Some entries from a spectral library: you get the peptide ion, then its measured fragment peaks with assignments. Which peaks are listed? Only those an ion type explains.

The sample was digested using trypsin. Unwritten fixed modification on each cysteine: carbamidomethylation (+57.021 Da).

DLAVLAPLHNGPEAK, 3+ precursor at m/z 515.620
• 110.071 11 [imm. H]
• 129.102 29 [y1-H2O]
• 130.086 8 [y1-NH3]
• 141.102 7 [internal AP-CO]
• 143.118 15 [internal AV-CO]
• 147.113 16 [y1]
• 157.133 15 [internal LA-CO]
• 169.097 6 [internal AP]
• 171.113 18 [internal AV]
• 183.149 7 [internal PL-CO]
• 185.129 12 [internal LA]
• 185.165 24 [internal VL-CO]
• 200.139 3 [y2-H2O]
• 201.123 100 [a2]
• 211.144 5 [internal PL]
• 213.159 17 [internal VL]
• 218.149 13 [y2]
• 229.118 54 [b2]
• 272.163 3 [a3]
• 282.181 3 [internal LAP]
• 284.196 22 [internal LAV]
• 300.155 29 [b3]
• 355.233 3 [internal AVLA]
• 376.688 8 [y7^2]
• 399.223 4 [b4]
• 419.239 3 [internal APLH]
• 433.227 3 [y8^2]
• 465.774 3 [b9^2]
• 473.246 2 [y9-NH3^2]
• 481.755 41 [y9^2]
• 501.266 6 [y5]
• 517.273 23 [y10^2]
• 573.817 10 [y11^2]
• 615.311 9 [y6]
• 623.355 5 [y12^2]
• 658.875 6 [y13^2]
• 752.367 14 [y7]
• 865.458 5 [y8]
• 962.504 30 [y9]
• 1033.541 8 [y10]
• 1146.621 3 [y11]
Confidence: near certain, 99%

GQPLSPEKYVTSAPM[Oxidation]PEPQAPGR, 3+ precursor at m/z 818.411
• 169.061 7 [b2-NH3]
• 175.119 3 [y1]
• 183.149 6 [internal PL-CO]
• 186.087 11 [b2]
• 199.108 1 [internal PE-CO]
• 201.123 2 [internal LS]
• 211.144 5 [internal PL]
• 217.101 4 [internal PM[Oxidation]-CO]
• 227.102 5 [internal PE]
• 245.095 48 [internal PM[Oxidation]]
• 283.140 5 [b3]
• 297.156 1 [internal PQA]
• 298.177 7 [internal PLS]
• 313.174 7 [y6^2]
• 329.193 15 [y3]
• 355.198 4 [internal PEK]
• 368.227 1 [a4]
• 396.225 2 [b4]
• 400.232 5 [y4]
• 426.221 7 [y8^2]
• 467.739 2 [y9-CH4SO^2]
• 471.190 6 [internal PM[Oxidation]PE]
• 483.256 5 [b5]
• 499.739 4 [y9^2]
• 516.265 5 [y10-CH4SO^2]
• 524.268 2 [internal PLSPE]
• 548.266 53 [y10^2]
• 551.786 1 [y11-CH4SO^2]
• 583.782 5 [y11^2]
• 617.329 2 [internal PEKYV]
• 625.342 41 [y6]
• 652.365 3 [internal PLSPEK]
• 671.344 1 [b13-NH3^2]
• 709.352 2 [b7]
• 736.370 2 [y7-H2O]
• 754.388 3 [y7]
• 797.077 4 [precursor-CH4SO^3]
• 797.406 6 [precursor-CH4SO^3 13C]
• 800.381 2 [y15-NH3^2]
• 851.437 100 [y8]
• 934.469 3 [y9-CH4SO]
• 953.984 2 [y18-CH4SO^2]
• 985.988 4 [y18^2]
• 997.508 3 [y19-CH4SO^2]
• 998.476 6 [y9]
• 1000.504 3 [b9]
• 1029.496 4 [y19^2]
• 1031.527 22 [y10-CH4SO]
• 1095.524 43 [y10]
• 1099.579 5 [b10]
• 1102.576 8 [y21-CH4SO^2]
• 1134.574 8 [y21^2]
• 1166.553 2 [y11]
• 1189.589 1 [y22-H2O^2]
• 1200.623 3 [b11]
• 1253.597 1 [y12]
• 1287.656 2 [b12]
• 1290.645 2 [y13-CH4SO]
• 1340.691 7 [b13-H2O]
• 1354.657 4 [y13]
• 1358.694 25 [b13]
• 1602.778 2 [b15]
Confidence: near certain, 99%